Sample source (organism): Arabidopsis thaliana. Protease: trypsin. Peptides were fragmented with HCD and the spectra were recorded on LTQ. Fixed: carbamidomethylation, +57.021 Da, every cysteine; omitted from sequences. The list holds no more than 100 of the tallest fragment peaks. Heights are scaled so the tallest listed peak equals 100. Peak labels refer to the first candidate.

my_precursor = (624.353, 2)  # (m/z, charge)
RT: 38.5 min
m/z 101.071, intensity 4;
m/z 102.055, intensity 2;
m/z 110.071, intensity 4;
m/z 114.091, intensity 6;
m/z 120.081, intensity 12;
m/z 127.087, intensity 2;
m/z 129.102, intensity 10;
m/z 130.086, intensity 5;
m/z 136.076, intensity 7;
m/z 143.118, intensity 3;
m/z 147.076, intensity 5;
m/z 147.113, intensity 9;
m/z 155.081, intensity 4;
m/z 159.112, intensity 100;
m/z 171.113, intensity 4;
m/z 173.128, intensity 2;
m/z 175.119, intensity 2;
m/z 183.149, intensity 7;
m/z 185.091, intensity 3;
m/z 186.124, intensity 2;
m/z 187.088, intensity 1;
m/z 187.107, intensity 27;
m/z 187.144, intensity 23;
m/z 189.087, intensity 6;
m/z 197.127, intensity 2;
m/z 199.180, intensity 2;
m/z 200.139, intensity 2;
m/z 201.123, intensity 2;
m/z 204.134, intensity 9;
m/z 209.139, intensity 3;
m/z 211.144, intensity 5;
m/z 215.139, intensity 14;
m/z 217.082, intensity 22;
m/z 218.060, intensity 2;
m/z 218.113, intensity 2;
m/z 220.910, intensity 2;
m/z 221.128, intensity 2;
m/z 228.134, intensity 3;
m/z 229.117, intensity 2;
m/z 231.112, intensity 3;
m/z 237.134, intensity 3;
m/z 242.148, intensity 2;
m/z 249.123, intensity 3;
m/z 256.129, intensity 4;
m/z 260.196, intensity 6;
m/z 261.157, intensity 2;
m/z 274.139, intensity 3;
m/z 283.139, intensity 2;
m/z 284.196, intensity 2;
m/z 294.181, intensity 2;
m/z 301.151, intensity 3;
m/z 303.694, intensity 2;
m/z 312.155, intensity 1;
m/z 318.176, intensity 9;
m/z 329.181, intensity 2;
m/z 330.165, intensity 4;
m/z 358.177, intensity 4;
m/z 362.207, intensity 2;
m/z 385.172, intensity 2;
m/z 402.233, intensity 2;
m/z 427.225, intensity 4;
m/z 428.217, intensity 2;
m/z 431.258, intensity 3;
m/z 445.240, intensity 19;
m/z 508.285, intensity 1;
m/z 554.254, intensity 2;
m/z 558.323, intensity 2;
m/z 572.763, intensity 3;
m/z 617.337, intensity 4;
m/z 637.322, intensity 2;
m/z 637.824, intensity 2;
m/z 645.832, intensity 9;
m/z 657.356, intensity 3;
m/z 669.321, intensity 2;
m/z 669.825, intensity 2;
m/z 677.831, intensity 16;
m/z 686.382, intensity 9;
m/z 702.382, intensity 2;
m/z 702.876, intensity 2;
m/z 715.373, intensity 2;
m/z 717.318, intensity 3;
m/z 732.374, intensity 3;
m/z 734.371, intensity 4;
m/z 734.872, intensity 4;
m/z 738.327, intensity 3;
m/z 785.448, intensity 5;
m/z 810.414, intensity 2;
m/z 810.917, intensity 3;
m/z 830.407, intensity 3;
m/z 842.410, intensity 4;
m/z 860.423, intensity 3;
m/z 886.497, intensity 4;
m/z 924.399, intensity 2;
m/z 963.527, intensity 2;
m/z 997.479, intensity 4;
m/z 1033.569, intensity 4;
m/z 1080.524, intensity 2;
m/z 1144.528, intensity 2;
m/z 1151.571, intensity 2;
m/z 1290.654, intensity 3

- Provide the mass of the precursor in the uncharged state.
  It comes to 1246.691 Da, via (m/z − 1.00728) × 2.

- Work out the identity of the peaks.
  * 147.113 = y1+
* 261.157 = y2+
* 445.240 = y4+
* 558.323 = y5+
* 686.382 = y7+
* 785.448 = y8+
* 886.497 = y9+
* 1033.569 = y10+
* 215.139 = b2+
* 362.207 = b3+
* 129.102 = y1-H2O+
* 130.086 = y1-NH3+
* 427.225 = y4-H2O+
* 428.217 = y4-NH3+
* 508.285 = y10-H2O++
* 197.127 = b2-H2O+
* 187.144 = a2+
* 228.134 = internal VGA
* 242.148 = internal GAL
* 329.181 = internal TVGA
* 120.081 = immonium F

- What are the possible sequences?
  TLFTVGALPSNK
Estimated confidence: confident
Looks chimeric with: SVSELPIM[Oxidation]HQDWLNGK (3+, m/z 623.98): b2+ 187.107, y2+ 204.134, b3+ 274.139, y3+ 318.176, y4+ 431.258, y5+ 617.337, y7+ 860.423, y8+ 997.479